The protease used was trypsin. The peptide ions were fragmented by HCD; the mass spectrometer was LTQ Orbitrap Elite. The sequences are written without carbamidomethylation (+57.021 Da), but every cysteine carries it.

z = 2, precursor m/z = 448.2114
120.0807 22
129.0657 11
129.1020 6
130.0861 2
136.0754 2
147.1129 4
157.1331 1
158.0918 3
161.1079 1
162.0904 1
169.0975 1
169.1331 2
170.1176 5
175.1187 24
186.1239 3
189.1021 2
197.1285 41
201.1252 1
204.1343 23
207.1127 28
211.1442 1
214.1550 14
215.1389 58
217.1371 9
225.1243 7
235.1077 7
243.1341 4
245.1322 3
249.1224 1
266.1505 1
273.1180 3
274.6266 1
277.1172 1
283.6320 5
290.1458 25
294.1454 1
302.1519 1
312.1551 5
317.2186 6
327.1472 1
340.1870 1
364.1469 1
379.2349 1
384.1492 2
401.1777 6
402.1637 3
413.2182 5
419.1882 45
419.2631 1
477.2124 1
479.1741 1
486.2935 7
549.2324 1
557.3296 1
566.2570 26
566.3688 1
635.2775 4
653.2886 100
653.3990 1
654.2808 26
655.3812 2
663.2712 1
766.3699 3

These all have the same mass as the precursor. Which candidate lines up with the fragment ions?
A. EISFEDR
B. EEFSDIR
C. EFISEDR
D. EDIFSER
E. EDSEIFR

A fits best.

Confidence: high
Labelled peaks:
- 120.0807: imm. F
- 158.0918: y1-NH3
- 175.1187: y1
- 201.1252: int(IS)
- 207.1127: int(SF-CO)
- 215.1389: a2
- 225.1243: b2-H2O
- 235.1077: int(SF)
- 243.1341: b2
- 249.1224: int(FE-CO)
- 273.1180: y2-NH3
- 274.6266: y4-H2O²⁺
- 277.1172: int(FE)
- 283.6320: y4²⁺
- 290.1458: y2
- 312.1551: b3-H2O
- 327.1472: y5²⁺
- 401.1777: y3-H2O
- 402.1637: y3-NH3
- 419.1882: y3
- 479.1741: int(SFED)
- 549.2324: y4-NH3
- 566.2570: y4
- 635.2775: y5-H2O
- 653.2886: y5
- 766.3699: y6